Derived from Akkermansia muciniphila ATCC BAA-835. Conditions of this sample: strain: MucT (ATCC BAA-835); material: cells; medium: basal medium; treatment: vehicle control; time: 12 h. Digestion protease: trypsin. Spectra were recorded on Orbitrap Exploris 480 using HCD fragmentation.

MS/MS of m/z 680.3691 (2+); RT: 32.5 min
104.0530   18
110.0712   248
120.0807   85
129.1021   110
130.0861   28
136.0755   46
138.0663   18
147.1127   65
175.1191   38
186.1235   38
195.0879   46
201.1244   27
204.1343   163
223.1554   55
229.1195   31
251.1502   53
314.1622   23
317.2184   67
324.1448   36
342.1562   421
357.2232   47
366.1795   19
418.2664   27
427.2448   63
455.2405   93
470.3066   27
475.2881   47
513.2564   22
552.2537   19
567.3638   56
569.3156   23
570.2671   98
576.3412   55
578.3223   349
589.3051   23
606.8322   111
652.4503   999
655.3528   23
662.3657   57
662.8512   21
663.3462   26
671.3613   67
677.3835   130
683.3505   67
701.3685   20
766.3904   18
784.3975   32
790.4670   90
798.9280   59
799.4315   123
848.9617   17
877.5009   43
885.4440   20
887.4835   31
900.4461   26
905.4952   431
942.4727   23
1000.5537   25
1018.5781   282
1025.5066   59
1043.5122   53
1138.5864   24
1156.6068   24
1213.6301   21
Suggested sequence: FGHIDITTGTLGK - 0.99
PTMs: none; Monoisotopic mass: 1358.7194 Da; Protein match: 2-amino-3-ketobutyrate coenzyme A ligase (kbl, B2ULD3); Position in protein: 233-245; Neutral mass: 1358.724 Da; Order not shown by the fragments: none
Ions assigned:
110.0712 → imm. H
120.0807 → imm. F
129.1021 → y1-H2O
130.0861 → y1-NH3
147.1127 → y1
186.1235 → y2-H2O
195.0879 → internal GH
201.1244 → internal ID-CO
204.1343 → y2
223.1554 → internal HI-CO
229.1195 → internal ID
251.1502 → internal HI
314.1622 → a3
317.2184 → y3
324.1448 → b3-H2O
342.1562 → b3
366.1795 → internal HID
418.2664 → y4
427.2448 → a4
455.2405 → b4
475.2881 → y5
513.2564 → b10-H2O++
552.2537 → b5-H2O
569.3156 → y11-H2O++
570.2671 → b5
576.3412 → y6
578.3223 → y11++
606.8322 → y12++
655.3528 → a6
671.3613 → precursor-H2O++
677.3835 → y7
683.3505 → b6
766.3904 → b7-H2O
784.3975 → b7
790.4670 → y8
885.4440 → b8
887.4835 → y9-H2O
905.4952 → y9
942.4727 → b9
1018.5781 → y10
1025.5066 → b10-H2O
1043.5122 → b10
1138.5864 → b11-H2O
1156.6068 → b11
1213.6301 → b12